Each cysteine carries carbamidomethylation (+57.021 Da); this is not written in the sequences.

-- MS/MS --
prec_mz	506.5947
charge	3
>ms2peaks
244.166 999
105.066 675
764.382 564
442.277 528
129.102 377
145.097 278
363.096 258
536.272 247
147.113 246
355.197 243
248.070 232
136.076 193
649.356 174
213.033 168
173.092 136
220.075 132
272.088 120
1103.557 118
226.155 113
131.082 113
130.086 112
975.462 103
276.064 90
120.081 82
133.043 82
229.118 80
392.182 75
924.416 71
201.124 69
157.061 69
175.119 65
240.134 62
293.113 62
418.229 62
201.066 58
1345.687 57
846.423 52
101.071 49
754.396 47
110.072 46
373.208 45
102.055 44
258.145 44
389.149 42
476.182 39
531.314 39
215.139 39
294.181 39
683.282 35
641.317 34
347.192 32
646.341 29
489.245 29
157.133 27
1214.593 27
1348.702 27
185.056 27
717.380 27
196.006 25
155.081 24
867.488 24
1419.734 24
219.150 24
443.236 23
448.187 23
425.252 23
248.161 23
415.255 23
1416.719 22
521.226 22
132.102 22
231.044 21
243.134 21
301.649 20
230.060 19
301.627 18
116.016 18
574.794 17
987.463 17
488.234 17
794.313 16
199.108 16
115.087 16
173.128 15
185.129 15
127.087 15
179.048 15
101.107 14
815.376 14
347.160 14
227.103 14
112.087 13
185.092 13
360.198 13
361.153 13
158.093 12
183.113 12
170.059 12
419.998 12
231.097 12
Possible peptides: {"TALEKEEADIAAEK": "confident"}
Modifications: none
Chemical formula: C64H108N16O26
Mass error: +0.1 ppm
Share of listed intensity explained: 22%
Cleavages seen: 11 of 13
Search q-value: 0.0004
Observed mass: 1516.762 Da
Peaks accounted for:
y1-H2O	129.102
a2	145.097
y1	147.113
b2	173.092
y10	1103.557
y1-NH3	130.086
y9	975.462
y4	418.229
y12	1345.687
y8	846.423
immonium E	102.055
y2-H2O	258.145
y5	531.314
y3	347.192
y6	646.341
y11-H2O	1214.593
y7	717.380
b2-H2O	155.081
y13	1416.719
b9	987.463
y9 2+	488.234
immonium K	101.107

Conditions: The sample was taken from Xenopus laevis. Experimental condition: material: calvaria bone (frontoparietal); time: stage NF60 (metamorphic tadpole). Digestion was done with trypsin. Recorded on Q Exactive HF-X. Multiply charged fragments may be listed at their singly charged m/z, since the data were charge-deconvoluted.